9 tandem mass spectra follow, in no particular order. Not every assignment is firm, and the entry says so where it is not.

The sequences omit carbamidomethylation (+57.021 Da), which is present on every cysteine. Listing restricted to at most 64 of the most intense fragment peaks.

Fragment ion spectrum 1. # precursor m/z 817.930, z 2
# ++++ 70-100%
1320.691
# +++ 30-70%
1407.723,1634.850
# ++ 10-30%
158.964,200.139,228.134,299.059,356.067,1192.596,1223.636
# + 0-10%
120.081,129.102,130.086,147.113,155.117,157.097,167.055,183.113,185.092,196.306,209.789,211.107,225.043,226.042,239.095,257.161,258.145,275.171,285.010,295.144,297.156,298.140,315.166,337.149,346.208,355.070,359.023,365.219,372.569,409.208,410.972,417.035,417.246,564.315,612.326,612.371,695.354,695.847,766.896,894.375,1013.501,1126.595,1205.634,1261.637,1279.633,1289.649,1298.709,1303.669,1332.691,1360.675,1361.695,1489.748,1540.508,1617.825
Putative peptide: NLSPPIANELFAAQK with a sodium ion in place of a proton (+21.982 Da) (unlocalised) [90%]
Protein's organism: Nitrososphaera viennensis
Matched peaks: imm F 120.081, y1-H2O 129.102, y1-NH3 130.086, y1 147.113, SP-CO internal 157.097, SP internal 185.092, a2 200.139, b2-NH3 211.107, b2 228.134, y2-H2O 257.161, y2-NH3 258.145, y2 275.171, b3-H2O 297.156, b3-NH3 298.140, b3 315.166, y3 346.208, y4 417.246, y5 564.315, y11^2 612.326, y13-H2O^2 695.354, y13-NH3^2 695.847, y9 1013.501, y10 1126.595, y11-H2O 1205.634, y11 1223.636, b12 1289.649, y12-NH3 1303.669, y12 1320.691, a13 1332.691, b13 1360.675, y13 1407.723, precursor 1634.850

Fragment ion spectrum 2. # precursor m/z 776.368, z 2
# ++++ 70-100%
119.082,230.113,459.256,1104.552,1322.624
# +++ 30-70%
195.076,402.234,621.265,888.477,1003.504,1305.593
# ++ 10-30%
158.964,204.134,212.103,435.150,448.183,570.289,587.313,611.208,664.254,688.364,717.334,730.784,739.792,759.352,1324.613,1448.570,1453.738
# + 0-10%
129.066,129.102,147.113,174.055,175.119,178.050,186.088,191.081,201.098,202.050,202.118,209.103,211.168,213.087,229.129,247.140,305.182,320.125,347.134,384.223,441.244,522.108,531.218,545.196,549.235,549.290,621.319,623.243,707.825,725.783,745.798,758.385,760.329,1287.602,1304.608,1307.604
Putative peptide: TQW(+31.99)TDISTQGPTGK [90%]
Matched intensity: 63%
Protein's organism: Nitrososphaera viennensis
Matched peaks: y1-H2O 129.102, y1 147.113, QG internal 186.088, a2 202.118, y2 204.134, b2-H2O 212.103, b2-NH3 213.087, b2 230.113, y3 305.182, W(+31.99)T internal 320.125, QW(+31.99) internal 347.134, y4-H2O 384.223, y4 402.234, W(+31.99)TD internal 435.150, y5-H2O 441.244, b3 448.183, y5 459.256, b4-H2O 531.218, b4 549.235, y6-NH3 570.289, y6 587.313, b5 664.254, y7 688.364, y13-NH3^2 717.334, y9 888.477, y10 1003.504, y11 1104.552, y12-H2O 1304.608, y12-NH3 1305.593, y12 1322.624

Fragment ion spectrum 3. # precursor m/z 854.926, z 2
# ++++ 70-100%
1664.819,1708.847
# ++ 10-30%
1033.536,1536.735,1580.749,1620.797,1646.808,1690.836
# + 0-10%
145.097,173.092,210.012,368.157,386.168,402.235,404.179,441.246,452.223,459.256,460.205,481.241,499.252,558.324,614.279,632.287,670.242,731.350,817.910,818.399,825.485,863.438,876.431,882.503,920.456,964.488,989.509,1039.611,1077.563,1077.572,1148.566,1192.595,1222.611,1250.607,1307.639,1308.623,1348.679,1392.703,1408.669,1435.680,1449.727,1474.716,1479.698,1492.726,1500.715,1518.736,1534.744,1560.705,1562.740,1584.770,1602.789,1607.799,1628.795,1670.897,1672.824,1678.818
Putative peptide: TASGSIDITPAVVGPGTK plus a calcium ion in place of two protons (+37.947 Da), site not determined [90%]
Protein's organism: Nitrososphaera viennensis
Matched peaks: a2 145.097, b2 173.092, b5-H2O 386.168, y4 402.235, b5 404.179, y5-H2O 441.246, y5 459.256, b6-H2O 499.252, y6 558.324, b7 670.242, y9 825.485, y11 1039.611, y12 1192.595, b13 1250.607, y14 1392.703, y15 1449.727, y16-H2O 1518.736, a17 1534.744, b17 1562.740, y17 1607.799, precursor 1708.847

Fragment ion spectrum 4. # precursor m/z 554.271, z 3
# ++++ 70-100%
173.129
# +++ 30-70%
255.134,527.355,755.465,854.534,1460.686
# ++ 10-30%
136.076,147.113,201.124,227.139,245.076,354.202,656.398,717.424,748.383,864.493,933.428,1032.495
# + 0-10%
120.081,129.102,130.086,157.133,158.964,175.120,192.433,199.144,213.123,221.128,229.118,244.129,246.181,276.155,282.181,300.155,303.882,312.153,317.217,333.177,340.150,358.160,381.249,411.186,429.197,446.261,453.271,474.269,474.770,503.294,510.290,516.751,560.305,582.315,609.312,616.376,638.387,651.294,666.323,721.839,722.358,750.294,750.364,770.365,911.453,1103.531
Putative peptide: no peptide assigned

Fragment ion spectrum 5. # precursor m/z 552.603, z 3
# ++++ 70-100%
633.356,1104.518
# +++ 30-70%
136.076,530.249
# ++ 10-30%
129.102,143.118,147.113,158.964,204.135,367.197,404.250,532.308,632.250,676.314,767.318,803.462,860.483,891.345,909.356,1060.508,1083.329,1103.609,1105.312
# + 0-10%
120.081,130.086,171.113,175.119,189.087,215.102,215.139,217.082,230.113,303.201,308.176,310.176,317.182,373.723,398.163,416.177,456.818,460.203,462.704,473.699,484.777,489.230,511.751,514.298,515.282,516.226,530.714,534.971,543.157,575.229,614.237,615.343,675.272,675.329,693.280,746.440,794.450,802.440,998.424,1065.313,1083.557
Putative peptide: DTKDN(+0.98)GYGGITQTGVK at M+1 [90%]
Matched intensity: 53%
Protein's organism: Nitrososphaera viennensis
Matched peaks: y1-H2O 129.102, y1-NH3 130.086, imm Y 136.076, GI-CO internal 143.118, y1 147.113, GI internal 171.113, a2 189.087, IT internal 215.139, b2 217.082, TQ internal 230.113, y3 303.201, y6-H2O^2 308.176, y6^2 317.182, y7^2 373.723, b7^2 398.163, y4 404.250, KDN(+0.98)G internal 416.177, b4 460.203, y5-H2O 514.298, y5-NH3 515.282, y5 532.308, b5 575.229, b6-H2O 614.237, y6-H2O 615.343, b6 632.250, y6 633.356, y7 746.440, y8 803.462, y9 860.483, b9-H2O 891.345, b9 909.356

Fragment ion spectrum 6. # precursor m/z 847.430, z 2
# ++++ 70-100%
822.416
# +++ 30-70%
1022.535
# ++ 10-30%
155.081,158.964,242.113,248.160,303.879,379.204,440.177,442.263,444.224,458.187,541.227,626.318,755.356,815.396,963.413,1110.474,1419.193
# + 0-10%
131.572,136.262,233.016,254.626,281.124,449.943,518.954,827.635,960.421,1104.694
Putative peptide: PGSTDTITVPAFQMTK [90%]
Matched intensity: 56%
Protein's organism: Nitrososphaera viennensis
Matched peaks: b2 155.081, b3 242.113, y2 248.160, y3 379.204, b5-H2O 440.177, PAFQ internal 444.224, b5 458.187, b6-H2O 541.227, b8-H2O 755.356, y7 822.416, y9 1022.535

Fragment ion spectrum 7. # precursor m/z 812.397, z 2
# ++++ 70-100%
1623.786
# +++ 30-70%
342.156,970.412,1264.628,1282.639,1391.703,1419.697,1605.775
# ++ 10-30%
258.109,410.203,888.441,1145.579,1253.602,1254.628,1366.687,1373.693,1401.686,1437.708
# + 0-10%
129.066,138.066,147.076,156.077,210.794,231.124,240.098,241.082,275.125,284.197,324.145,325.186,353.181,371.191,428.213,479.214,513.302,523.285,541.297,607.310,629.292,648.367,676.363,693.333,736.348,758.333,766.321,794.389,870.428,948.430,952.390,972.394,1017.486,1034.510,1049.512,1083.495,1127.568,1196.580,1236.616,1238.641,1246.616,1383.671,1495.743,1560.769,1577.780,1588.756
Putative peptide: EQIGLIPDEKHHW + a sodium ion in place of a proton (+21.982 Da) (site open) [90%]
Protein's organism: Nitrososphaera viennensis
Matched peaks: b2-H2O 240.098, b2-NH3 241.082, b2 258.109, HH internal 275.125, IGL internal 284.197, y2-H2O 324.145, y2 342.156, b3-H2O 353.181, b3 371.191, b4-H2O 410.203, b4 428.213, y3 479.214, a5 513.302, b5-H2O 523.285, b5 541.297, y4 607.310, y5 736.348, PD(+21.98)EKHH internal 766.321, b8-H2O 870.428, b8 888.441, y7 970.412, b9 1017.486, y8 1083.495, b10-H2O 1127.568, b10 1145.579, y9 1196.580, y10 1253.602, b11-H2O 1264.628, b11 1282.639, y11 1366.687, a12 1391.703, b12-H2O 1401.686, b12 1419.697, precursor 1623.786

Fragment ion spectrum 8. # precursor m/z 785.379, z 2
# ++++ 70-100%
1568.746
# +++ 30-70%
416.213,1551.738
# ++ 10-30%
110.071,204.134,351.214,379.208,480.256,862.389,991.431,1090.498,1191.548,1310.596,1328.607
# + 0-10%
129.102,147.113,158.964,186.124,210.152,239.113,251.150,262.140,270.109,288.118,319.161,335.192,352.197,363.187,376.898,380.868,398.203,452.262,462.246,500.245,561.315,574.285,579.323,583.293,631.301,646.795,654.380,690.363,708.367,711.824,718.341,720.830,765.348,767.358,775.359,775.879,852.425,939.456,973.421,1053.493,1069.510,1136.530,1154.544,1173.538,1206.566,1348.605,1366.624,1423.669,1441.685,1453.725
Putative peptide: GALHTVESGSGGTPDGK [99%]
Matched intensity: 62%
Protein's organism: Nitrososphaera viennensis
Matched peaks: imm H 110.071, y1-H2O 129.102, y1 147.113, y2-H2O 186.124, y2 204.134, HT internal 239.113, LH internal 251.150, PDG internal 270.109, y3 319.161, a4 351.214, LHT internal 352.197, b4 379.208, b8^2 398.203, y4 416.213, a5 452.262, b5-H2O 462.246, b5 480.256, b6-H2O 561.315, y6 574.285, b6 579.323, y7 631.301, b7-H2O 690.363, b7 708.367, y8 718.341, y9 775.359, b9 852.425, y10 862.389, b10 939.456, y11-H2O 973.421, y11 991.431, b12 1053.493, y12 1090.498, b13-H2O 1136.530, b13 1154.544, y13-H2O 1173.538, y13 1191.548, y14-H2O 1310.596, y14 1328.607, b15-H2O 1348.605, b15 1366.624, y15 1441.685

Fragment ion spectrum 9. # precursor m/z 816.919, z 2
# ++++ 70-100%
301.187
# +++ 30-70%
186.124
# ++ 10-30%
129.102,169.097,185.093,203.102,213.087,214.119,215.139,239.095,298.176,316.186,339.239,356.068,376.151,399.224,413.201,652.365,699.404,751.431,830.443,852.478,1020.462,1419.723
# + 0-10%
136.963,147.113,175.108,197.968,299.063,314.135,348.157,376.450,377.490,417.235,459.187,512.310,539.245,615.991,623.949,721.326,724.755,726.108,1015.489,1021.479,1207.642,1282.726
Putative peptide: NVPDYTLMLDAVPGK [90%]
Matched intensity: 45%
Protein's organism: Nitrososphaera viennensis
Matched peaks: y1-H2O 129.102, y1 147.113, a2 186.124, b2 214.119, y3 301.187, PDY internal 376.151, LDAV internal 399.224, y7 699.404, PDYTLM internal 721.326, y8 830.443, y11 1207.642, y13 1419.723

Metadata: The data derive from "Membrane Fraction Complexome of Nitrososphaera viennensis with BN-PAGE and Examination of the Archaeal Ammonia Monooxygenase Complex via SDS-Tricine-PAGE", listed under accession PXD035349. Sample organism: Nitrososphaera viennensis EN76. The protease used was trypsin. Which instrument? Q Exactive HF. Multiply charged fragments may be listed at their singly charged m/z, since the data were charge-deconvoluted.